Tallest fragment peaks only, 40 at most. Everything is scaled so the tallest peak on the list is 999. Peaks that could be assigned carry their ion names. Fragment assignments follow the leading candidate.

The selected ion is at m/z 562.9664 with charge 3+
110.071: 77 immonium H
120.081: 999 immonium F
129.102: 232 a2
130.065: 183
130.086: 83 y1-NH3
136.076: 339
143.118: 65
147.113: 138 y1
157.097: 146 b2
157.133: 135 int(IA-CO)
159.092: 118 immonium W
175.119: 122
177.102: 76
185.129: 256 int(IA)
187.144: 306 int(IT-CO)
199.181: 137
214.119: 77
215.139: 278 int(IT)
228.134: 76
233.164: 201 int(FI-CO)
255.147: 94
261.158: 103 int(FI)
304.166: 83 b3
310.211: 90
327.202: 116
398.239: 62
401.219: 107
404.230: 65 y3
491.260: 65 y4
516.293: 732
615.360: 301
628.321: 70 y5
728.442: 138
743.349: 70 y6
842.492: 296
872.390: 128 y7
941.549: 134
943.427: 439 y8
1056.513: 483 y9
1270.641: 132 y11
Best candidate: VGFITLIAEDHSWAK
P(correct): 0.99
Close rivals: none found
Modifications: none
Formula: C79H119N19O22
Monoisotopic mass: 1685.8777 Da
Matched intensity: 59%
Protein: Signal peptidase complex catalytic subunit SEC11 (Tb05.27M3.270, Q57Z71)
Protein positions: 178-192
Taxon: Trypanosoma brucei
Precursor neutral mass: 1685.877 Da
Order taken from the database: V1-G2, T5-L6, W13-A14

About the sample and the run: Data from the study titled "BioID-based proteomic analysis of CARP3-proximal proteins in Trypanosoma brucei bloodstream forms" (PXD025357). Material from Trypanosoma brucei was analysed. Recorded for this sample: material: cells; time: bloodstream form. The proteins were cleaved with trypsin. Acquisition instrument: Q Exactive. Processing: isotope clusters collapsed and converted to charge 1; other peaks left as measured.